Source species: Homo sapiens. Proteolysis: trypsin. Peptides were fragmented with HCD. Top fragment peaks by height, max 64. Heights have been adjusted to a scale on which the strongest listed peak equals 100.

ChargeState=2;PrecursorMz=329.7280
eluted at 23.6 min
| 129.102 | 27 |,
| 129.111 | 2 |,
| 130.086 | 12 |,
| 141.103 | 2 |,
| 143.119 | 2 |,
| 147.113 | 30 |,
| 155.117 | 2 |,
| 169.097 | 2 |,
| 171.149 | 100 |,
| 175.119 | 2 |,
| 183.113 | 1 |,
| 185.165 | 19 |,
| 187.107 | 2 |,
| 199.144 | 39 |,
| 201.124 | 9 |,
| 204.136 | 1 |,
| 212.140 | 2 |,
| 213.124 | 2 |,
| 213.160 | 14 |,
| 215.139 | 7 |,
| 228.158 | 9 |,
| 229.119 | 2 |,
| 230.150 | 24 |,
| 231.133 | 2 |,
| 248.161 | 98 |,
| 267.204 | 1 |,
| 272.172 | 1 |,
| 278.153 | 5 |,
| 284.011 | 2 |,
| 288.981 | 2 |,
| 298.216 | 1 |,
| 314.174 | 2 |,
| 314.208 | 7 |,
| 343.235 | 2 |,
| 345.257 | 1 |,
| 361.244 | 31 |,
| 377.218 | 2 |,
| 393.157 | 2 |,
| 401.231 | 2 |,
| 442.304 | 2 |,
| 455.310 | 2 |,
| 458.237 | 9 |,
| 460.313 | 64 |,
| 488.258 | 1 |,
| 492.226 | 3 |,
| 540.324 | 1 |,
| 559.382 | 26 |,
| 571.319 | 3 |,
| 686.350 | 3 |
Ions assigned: 171.149 = a2; 248.161 = y2; 460.313 = y4; 199.144 = b2; 361.244 = y3; 147.113 = y1; 129.102 = y1-H2O; 559.382 = y5; 230.150 = y2-H2O; 185.165 = int(VI-CO); 213.160 = int(VI); 130.086 = y1-NH3; 314.208 = int(VIT); 215.139 = int(IT); 442.304 = y4-H2O; 231.133 = y2-NH3; 343.235 = y3-H2O; 298.216 = b3
Best candidate: VVVITK
Confidence: 0.70
Competing matches: VVVLTK 0.25
Precursor neutral mass: 657.441 Da